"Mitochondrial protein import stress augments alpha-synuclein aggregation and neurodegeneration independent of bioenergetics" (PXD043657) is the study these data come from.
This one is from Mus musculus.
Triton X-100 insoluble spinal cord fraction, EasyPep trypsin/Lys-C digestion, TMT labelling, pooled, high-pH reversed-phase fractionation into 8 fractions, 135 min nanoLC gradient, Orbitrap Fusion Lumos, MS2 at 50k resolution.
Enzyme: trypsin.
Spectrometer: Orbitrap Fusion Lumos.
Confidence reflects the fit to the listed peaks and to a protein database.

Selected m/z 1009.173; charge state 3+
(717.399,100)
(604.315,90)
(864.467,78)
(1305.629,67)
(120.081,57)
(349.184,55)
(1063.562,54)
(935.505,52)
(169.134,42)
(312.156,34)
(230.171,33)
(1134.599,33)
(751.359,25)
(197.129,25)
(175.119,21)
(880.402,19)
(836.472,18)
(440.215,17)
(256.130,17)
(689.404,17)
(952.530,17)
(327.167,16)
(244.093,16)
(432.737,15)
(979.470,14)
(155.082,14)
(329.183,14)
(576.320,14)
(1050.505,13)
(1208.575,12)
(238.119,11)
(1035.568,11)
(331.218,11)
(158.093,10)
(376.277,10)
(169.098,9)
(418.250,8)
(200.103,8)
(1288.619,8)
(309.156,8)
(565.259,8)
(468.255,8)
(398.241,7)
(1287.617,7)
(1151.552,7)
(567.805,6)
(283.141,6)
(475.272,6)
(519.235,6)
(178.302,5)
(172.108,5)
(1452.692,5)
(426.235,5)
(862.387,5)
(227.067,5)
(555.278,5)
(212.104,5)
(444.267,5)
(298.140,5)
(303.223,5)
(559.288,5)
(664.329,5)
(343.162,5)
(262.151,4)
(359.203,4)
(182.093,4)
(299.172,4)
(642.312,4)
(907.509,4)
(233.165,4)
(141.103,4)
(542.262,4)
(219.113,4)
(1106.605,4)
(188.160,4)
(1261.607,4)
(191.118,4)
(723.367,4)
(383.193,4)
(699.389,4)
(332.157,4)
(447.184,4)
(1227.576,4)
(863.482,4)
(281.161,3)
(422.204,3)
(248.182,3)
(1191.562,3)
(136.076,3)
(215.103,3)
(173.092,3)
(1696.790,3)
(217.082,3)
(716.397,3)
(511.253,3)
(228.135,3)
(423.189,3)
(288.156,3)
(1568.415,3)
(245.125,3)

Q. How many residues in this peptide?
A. Residue count: 27.

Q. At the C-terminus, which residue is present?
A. Arginine, written R.

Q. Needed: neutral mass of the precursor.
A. 3024.497 Da, obtained as 3 × (m/z − 1.00728).

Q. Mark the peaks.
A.
- F immonium, 120.081
- internal AP-CO, 141.103
- internal PG, 155.082
- y1-NH3, 158.093
- internal AP, 169.098
- internal PV-CO, 169.134
- internal AQ-CO, 172.108
- internal TA, 173.092
- y1, 175.119
- internal FA-CO, 191.118
- internal PV, 197.129
- internal AQ, 200.103
- internal VD, 215.103
- internal ES, 217.082
- internal FA, 219.113
- tag ion, 230.171
- internal PGT-H2O, 238.119
- internal DQ, 244.093
- y2-NH3, 245.125
- internal PGT, 256.130
- y2, 262.151
- internal SVT, 288.156
- a1, 303.223
- internal PVD, 312.156
- internal PGTA, 327.167
- internal GTAV, 329.183
- b1, 331.218
- y3-NH3, 332.157
- internal VDQ, 343.162
- y3, 349.184
- internal APVD, 383.193
- b2, 418.250
- internal PGTAV, 426.235
- internal PVDQ, 440.215
- y4-NH3, 447.184
- b3, 475.272
- internal PGTAVE, 555.278
- y5, 565.259
- a4, 576.320
- b4, 604.315
- y6, 664.329
- a5, 689.404
- b5-H2O, 699.389
- b5, 717.399
- y7, 751.359
- a6, 836.472
- y8-H2O, 862.387
- b6, 864.467
- y8, 880.402
- a7, 907.509
- b7, 935.505
- y9, 979.470
- a8, 1035.568
- y10, 1050.505
- b8, 1063.562
- a9, 1106.605
- b9, 1134.599
- y11, 1151.552
- y12, 1208.575
- y13-H2O, 1287.617
- y13-H2O iso1, 1288.619
- y13, 1305.629
- y14, 1452.692

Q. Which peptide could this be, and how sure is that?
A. [+229.1629]-TSGELFAQAPVDQFPGTAVESVTDSSR (0.99)

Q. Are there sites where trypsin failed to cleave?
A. None present.

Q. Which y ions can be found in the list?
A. y1, y2, y3, y5, y6, y7, y8, y9, y10, y11, y12, y13 and y14.

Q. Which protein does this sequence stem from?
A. Adaptin ear-binding coat-associated protein 2 (Necap2, Q9D1J1), residues 63 to 89.